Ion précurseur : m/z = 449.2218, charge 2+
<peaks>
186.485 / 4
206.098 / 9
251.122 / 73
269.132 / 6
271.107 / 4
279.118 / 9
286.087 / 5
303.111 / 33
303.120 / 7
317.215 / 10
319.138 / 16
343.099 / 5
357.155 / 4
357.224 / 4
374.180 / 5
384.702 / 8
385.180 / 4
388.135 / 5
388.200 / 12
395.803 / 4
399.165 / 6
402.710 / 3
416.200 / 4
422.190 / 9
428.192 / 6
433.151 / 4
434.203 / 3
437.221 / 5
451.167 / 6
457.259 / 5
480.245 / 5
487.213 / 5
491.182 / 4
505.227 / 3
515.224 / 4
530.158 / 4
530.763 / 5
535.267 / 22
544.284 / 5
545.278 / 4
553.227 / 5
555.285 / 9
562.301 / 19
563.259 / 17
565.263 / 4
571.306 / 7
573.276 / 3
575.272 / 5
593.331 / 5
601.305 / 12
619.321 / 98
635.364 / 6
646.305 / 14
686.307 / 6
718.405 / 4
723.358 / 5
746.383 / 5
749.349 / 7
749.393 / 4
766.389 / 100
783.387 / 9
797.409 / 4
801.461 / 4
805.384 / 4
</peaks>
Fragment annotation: 317.22 is y3 | 562.30 is y5 | 619.32 is y6 | 766.39 is y7 | 279.12 is b2 | 545.28 is y5-NH3 | 433.15 is b4-NH3 | 251.12 is a2 | 303.11 is internal-GNM | 319.14 is internal-FGN
First choice: MFGNMIGK, high, 95%
PTMs: none | Theoretical neutral mass: 896.4248 Da | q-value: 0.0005 | Precursor neutral mass: 896.429 Da | Order not fixed by the main ion series: N4-M5, I6-K8

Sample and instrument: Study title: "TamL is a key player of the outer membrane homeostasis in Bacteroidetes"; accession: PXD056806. The sample material stems from Flavobacterium johnsoniae. Recorded for this sample: medium: CYE medium. Digestion of the proteins employed trypsin. MS instrument: timsTOF Pro.